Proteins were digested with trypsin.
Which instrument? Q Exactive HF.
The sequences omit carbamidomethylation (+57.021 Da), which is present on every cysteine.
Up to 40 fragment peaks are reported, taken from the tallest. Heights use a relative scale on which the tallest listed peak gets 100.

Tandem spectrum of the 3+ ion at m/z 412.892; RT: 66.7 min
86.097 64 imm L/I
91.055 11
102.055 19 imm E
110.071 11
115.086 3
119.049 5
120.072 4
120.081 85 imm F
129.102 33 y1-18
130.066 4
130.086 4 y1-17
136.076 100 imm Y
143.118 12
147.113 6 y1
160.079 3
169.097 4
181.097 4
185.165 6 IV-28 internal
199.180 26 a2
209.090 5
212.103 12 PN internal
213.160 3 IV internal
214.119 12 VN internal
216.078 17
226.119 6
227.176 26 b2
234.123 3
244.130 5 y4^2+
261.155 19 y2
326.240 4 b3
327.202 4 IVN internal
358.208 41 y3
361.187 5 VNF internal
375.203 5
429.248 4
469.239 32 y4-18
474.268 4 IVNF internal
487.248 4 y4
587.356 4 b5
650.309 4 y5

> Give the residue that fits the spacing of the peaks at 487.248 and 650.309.
Delta = 163.061; match: tyrosine (Y) (residue mass 163.063).

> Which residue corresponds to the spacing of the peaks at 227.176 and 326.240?
The separation is 99.064, consistent with valine (V) at residue mass 99.068.

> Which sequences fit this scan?
  LIVNFYEPNK, very strong

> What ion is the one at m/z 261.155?
mz=261.155; ion=y2; description=the last 2 residues (NK), charge 1+